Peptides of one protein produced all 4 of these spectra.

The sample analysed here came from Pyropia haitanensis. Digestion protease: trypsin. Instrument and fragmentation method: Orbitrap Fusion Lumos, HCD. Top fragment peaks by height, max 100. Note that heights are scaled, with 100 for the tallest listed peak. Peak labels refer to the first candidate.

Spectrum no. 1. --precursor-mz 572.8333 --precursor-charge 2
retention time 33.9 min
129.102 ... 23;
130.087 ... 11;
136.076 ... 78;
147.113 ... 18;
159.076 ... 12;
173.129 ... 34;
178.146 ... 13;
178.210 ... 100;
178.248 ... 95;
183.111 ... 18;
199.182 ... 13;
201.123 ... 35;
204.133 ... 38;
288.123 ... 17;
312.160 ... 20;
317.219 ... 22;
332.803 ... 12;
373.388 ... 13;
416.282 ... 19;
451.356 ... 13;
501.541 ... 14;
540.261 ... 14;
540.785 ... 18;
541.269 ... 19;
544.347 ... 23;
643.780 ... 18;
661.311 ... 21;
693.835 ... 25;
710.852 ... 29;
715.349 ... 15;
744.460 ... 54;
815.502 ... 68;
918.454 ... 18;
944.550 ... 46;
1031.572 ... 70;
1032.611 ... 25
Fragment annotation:
y1-H2O: 129.102
y1-NH3: 130.087
y1: 147.113
int(AS): 159.076
a2: 173.129
b2-H2O: 183.111
b2: 201.123
y2: 204.133
b3-H2O: 312.160
y3: 317.219
y4: 416.282
y5: 544.347
y7: 744.460
y8: 815.502
y9: 944.550
y10: 1031.572
Call: LSEASLQVLGK
Conf.: very high, 99%

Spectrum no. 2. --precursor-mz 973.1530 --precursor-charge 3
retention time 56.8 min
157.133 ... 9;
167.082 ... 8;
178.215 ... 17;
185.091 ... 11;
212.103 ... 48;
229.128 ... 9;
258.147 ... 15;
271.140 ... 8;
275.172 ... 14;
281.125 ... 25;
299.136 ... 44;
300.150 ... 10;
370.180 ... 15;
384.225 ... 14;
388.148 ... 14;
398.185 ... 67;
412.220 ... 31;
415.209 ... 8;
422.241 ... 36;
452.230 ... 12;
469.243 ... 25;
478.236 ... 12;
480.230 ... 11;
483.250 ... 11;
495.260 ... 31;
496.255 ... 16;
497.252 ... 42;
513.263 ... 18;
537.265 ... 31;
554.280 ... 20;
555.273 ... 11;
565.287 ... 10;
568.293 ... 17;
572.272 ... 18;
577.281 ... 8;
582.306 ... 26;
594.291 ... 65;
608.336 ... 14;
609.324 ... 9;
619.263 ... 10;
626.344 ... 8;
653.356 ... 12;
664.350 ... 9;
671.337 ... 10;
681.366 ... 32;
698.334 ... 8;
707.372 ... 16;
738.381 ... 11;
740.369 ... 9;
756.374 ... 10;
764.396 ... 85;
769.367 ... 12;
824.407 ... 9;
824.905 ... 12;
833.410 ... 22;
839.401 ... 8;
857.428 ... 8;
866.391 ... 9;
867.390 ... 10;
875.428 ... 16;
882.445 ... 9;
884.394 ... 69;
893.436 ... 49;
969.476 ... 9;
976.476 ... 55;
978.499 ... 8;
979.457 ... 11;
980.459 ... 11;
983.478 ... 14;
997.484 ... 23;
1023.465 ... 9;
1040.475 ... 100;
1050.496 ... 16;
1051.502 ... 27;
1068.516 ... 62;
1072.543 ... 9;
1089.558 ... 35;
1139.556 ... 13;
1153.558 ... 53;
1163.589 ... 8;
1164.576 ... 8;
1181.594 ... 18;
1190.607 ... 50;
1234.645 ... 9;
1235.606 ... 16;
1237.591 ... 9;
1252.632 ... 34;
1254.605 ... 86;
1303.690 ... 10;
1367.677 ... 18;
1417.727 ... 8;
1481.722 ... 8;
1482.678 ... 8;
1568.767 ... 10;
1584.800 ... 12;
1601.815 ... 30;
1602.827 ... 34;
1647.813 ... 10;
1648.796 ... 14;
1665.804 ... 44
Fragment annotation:
int(PS-H2O): 167.082
int(PS): 185.091
int(PN): 212.103
y2-NH3: 258.147
y2: 275.172
int(PSN-H2O): 281.125
int(PSN): 299.136
int(PNW): 398.185
int(PSNL): 412.220
y3: 422.241
int(VPNW): 497.252
int(PSNLT): 513.263
y4: 537.265
b5: 568.293
y10++: 577.281
y5: 594.291
b6-NH3: 664.350
b6: 681.366
y6: 707.372
b7: 738.381
y7: 764.396
y15-H2O++: 824.407
y15-NH3++: 824.905
y15++: 833.410
y8-H2O: 875.428
b9: 882.445
y8: 893.436
y9-CH4SO: 976.476
y9-NH3: 1023.465
y9: 1040.475
b11-H2O: 1050.496
b11-NH3: 1051.502
b11: 1068.516
y10-CH4SO: 1089.558
y10: 1153.558
b12-H2O: 1163.589
b12-NH3: 1164.576
b12: 1181.594
y11-CH4SO: 1190.607
b13-H2O: 1234.645
b13-NH3: 1235.606
y11-NH3: 1237.591
b13: 1252.632
y11: 1254.605
y12-CH4SO: 1303.690
y12: 1367.677
y13-CH4SO: 1417.727
y13: 1481.722
y14: 1568.767
y15-CH4SO: 1601.815
y15-CH4SO isotope: 1602.827
y15-H2O: 1647.813
y15-NH3: 1648.796
y15: 1665.804
Call: AVPNWIGGSADLAPSNLTIM[+15.9949]EGLGDFQK
Conf.: very high, 98%

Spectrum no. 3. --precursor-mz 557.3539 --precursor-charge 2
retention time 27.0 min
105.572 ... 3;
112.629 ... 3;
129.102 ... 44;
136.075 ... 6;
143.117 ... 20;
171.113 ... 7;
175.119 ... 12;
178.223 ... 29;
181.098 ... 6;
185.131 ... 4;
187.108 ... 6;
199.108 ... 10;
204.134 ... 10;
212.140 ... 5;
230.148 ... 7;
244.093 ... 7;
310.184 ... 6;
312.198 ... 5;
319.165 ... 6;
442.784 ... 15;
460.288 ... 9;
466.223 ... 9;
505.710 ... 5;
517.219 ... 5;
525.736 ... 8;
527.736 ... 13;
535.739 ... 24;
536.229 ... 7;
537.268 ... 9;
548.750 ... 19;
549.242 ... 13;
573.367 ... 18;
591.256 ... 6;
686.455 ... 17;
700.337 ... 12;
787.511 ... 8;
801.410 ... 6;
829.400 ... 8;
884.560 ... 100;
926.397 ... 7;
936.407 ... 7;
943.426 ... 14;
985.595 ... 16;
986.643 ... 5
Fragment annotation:
y1: 175.119
b2-H2O: 212.140
b2: 230.148
y8++: 442.784
y4: 460.288
y5: 573.367
y6: 686.455
y7: 787.511
y8: 884.560
y9: 985.595
Call: KTPTIIALTR
Conf.: very high, 99%

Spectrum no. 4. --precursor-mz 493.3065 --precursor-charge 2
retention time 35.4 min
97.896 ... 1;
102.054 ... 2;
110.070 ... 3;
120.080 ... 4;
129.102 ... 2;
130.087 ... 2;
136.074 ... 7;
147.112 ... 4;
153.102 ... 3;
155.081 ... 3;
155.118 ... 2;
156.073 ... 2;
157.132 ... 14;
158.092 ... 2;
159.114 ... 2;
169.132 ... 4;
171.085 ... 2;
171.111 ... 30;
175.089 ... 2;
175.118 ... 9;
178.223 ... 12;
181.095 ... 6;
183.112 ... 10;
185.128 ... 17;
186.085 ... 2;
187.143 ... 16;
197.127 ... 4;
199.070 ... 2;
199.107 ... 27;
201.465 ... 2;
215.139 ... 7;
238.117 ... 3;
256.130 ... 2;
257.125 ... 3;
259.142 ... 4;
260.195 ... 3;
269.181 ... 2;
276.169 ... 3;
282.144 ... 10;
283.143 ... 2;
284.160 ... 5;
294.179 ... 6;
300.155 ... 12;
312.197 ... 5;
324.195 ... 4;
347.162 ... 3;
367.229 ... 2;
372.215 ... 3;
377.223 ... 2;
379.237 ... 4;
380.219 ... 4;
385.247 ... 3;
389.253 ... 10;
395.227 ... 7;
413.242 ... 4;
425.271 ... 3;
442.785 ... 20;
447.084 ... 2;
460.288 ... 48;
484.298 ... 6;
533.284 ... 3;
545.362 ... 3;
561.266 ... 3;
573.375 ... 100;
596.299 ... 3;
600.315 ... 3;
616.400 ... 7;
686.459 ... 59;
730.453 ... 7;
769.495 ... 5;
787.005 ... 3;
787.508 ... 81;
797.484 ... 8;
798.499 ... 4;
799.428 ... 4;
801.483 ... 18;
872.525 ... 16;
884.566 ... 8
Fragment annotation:
y1-NH3: 158.092
a2: 171.111
y1: 175.118
b2-H2O: 181.095
int(IA): 185.128
int(TI-H2O): 197.127
b2: 199.107
int(TI): 215.139
y2-NH3: 259.142
y2: 276.169
b3-H2O: 282.144
b3: 300.155
y7-H2O++: 385.247
y3: 389.253
b4-H2O: 395.227
b4: 413.242
y8++: 442.785
y4: 460.288
parent-H2O++: 484.298
y5: 573.375
y6: 686.459
y7-H2O: 769.495
y7: 787.508
y8: 884.566
Call: TPTIIALTR
Conf.: very high, 99%

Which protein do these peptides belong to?
Uncharacterized protein (I4F81_011448, A0ACC3CFC2, Pyropia yezoensis).

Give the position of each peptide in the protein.
LSEASLQVLGK (430-440), AVPNWIGGSADLAPSNLTIMEGLGDFQK (441-468), KTPTIIALTR (583-592), TPTIIALTR (584-592).

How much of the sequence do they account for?
The sequence coverage is 49 of 733 residues, equal to 7%.